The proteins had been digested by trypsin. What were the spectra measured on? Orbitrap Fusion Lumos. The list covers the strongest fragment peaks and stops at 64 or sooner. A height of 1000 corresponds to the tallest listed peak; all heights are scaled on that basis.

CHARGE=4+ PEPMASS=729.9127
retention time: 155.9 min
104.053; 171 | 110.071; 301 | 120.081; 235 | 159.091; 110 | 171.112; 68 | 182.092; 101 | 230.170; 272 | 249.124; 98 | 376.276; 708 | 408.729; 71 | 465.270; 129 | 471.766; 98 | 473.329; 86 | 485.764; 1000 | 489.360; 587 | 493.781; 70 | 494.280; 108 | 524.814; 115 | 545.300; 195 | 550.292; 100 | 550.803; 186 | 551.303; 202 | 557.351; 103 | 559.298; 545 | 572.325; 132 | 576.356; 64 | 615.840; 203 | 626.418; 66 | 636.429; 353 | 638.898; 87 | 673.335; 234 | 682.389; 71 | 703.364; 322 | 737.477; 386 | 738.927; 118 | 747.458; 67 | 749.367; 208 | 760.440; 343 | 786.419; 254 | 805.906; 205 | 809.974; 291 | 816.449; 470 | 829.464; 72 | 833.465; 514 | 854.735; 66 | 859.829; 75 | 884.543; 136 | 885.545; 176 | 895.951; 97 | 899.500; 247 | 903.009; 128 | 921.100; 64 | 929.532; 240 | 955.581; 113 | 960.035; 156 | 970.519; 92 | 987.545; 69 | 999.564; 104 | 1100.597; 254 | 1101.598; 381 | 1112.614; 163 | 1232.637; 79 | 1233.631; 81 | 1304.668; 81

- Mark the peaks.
  y1 (376.276), y3 (576.356), y7++ (638.898), y9++ (760.440), y10++ (809.974), y11++ (903.009), y12++ (960.035), b4 (673.335), b5 (786.419), b6 (899.500), b8 (1112.614), imm(W) (159.091), whole tag (230.170)

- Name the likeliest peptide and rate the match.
  (+229.16)-VNDDIIVNWVNETLK(+229.16)EAEK(+229.16) (secure)
Probable co-eluting peptide: (+229.16)-VNEMIIGGGMAFTFLK(+229.16) (3+, m/z 729.41): y2 (489.360), b3 (572.325), y3 (636.429), b4 (703.364), y4 (737.477), b5 (816.449), y5 (884.543), b6 (929.532), y6 (955.581), b9 (1100.597)